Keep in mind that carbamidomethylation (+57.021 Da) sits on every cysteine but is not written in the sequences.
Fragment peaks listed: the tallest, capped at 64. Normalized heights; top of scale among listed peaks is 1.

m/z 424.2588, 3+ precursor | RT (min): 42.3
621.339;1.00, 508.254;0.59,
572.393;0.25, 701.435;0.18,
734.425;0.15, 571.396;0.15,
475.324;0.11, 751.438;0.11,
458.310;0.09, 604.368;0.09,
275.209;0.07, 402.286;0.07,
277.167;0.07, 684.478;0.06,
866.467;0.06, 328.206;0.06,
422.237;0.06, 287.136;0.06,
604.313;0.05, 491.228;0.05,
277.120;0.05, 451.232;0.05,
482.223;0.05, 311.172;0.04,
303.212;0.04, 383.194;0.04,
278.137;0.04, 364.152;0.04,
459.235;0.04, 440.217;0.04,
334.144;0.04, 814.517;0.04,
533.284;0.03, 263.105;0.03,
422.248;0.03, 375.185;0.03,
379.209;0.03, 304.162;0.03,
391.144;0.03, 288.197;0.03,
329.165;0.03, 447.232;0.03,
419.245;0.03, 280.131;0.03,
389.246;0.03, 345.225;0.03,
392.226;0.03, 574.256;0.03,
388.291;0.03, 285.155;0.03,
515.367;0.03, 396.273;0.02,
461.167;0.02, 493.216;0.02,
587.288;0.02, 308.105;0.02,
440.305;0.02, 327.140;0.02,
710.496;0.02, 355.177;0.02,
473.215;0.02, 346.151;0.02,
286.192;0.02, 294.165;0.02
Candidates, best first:
1. TIAGNLEGLVKR - 0.90
PTMs: none
Molecular formula: C55H99N17O17
Monoisotopic mass: 1269.7405 Da
Error: +11.1 ppm
Intensity explained: 14%
Cleavages seen: 6 of 11
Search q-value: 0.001
Measured neutral mass: 1269.755 Da
Fragment assignments: [(572.393, "y5"), (701.435, "y6"), (402.286, "y3"), (303.212, "y2"), (440.217, "b5-NH3"), (814.517, "y7"), (515.367, "y4"), (286.192, "y2-NH3")]

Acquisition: Sample species: Hordeum vulgare. Conditions of this sample: strain: Morex. Digestion protease: trypsin. Acquisition was done on maXis.